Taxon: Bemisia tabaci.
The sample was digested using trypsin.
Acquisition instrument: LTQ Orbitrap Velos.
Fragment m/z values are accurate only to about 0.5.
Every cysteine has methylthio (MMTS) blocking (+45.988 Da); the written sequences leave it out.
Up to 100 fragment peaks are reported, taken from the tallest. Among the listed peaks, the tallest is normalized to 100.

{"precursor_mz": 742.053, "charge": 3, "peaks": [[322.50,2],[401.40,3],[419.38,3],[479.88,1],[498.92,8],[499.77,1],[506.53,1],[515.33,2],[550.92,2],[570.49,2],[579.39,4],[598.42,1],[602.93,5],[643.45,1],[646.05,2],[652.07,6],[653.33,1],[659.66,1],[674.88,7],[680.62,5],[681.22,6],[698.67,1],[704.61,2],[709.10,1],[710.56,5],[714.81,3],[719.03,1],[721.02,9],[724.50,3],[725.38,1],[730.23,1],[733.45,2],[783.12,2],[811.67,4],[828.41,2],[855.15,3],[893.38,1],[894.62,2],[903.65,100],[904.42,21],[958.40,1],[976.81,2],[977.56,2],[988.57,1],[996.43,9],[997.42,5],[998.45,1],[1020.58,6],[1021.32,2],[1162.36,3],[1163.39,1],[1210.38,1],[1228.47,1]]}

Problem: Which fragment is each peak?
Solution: 322.50 [y6(2+)] | 996.43 [y11] | 498.92 [y11(2+)] | 811.67 [y20(2+)] | 855.15 [y21(2+)] | 903.65 [y22(2+)] | 602.93 [y22(3+)] | 1020.58 [y24(2+)] | 704.61 [y25(3+)] | 419.38 [b4] | 550.92 [b13(2+)] | 579.39 [b14(2+)] | 894.62 [y22-18(2+)] | 997.42 [y11 13C]

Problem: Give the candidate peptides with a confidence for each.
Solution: LASM[+15.9949]PSGGAVAAAGAPAGGAPAAEKK
Probability correct: 0.99
Also possible: nothing close